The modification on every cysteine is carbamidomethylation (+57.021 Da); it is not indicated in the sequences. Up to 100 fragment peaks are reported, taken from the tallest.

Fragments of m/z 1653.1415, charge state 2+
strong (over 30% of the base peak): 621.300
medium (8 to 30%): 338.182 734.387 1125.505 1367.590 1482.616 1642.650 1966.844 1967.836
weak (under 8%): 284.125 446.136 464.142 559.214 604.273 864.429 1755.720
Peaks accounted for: none made
Sequence: no reliable match

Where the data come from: The sample originates from Homo sapiens. The study examines how intrinsic aging and photoaging change the proteomic composition of the human dermal extracellular matrix. Skin from six donors in two groups (likely young and aged) was sampled at the hip, the inner arm (sun-protected) and the forearm (sun-exposed). Each sample was split into sequential cellular, soluble ECM and insoluble ECM fractions, which were analysed separately. Cryo-milled skin was extracted step-wise into a cellular fraction (NaCl/CHAPS), a soluble ECM fraction (chaotrope) and an insoluble ECM fraction (CNBr digest). Each fraction was digested by FASP with trypsin and analysed by nanoLC C18 120-min gradient on an LTQ Orbitrap Velos with top-20 CID. Sample details: material: skin, inner arm (sun-protected). Enzyme: trypsin. For these measurements the instrument was LTQ Orbitrap Velos.